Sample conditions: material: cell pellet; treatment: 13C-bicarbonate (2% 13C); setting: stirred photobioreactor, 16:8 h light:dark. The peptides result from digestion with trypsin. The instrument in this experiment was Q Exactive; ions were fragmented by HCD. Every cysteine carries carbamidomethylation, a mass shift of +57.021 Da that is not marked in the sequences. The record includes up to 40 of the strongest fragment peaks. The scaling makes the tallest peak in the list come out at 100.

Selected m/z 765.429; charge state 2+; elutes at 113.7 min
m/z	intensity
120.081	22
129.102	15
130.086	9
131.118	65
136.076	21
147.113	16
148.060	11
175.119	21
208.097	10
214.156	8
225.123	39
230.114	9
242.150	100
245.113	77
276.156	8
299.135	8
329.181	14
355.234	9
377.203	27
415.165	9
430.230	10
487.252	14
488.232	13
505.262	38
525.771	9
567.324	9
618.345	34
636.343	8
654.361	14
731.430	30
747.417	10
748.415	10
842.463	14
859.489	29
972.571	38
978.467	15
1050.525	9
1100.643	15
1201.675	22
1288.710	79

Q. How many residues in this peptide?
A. Its length is 13 residues.

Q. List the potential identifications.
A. LQSTQLQLIQTEK (confidence 99%)

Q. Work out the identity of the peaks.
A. 147.11 (y1), 276.16 (y2), 377.20 (y3), 505.26 (y4), 618.35 (y5), 731.43 (y6), 859.49 (y7), 972.57 (y8), 1201.68 (y10), 1288.71 (y11), 242.15 (b2), 329.18 (b3), 430.23 (b4), 129.10 (y1-18), 130.09 (y1-17), 487.25 (y4-18), 488.23 (y4-17), 842.46 (y7-17), 636.34 (y11-17^2), 225.12 (b2-17), 214.16 (a2), 230.11 (TQ internal), 355.23 (LQL internal)

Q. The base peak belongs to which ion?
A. The ion b2 accounts for m/z 242.150: the first 2 residues (LQ), charge 1+.

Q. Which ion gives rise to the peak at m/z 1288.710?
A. The annotation at m/z 1288.710 is y11, which stands for the last 11 residues (STQLQLIQTEK), charge 1+.

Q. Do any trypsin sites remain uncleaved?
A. Missed cleavages: none.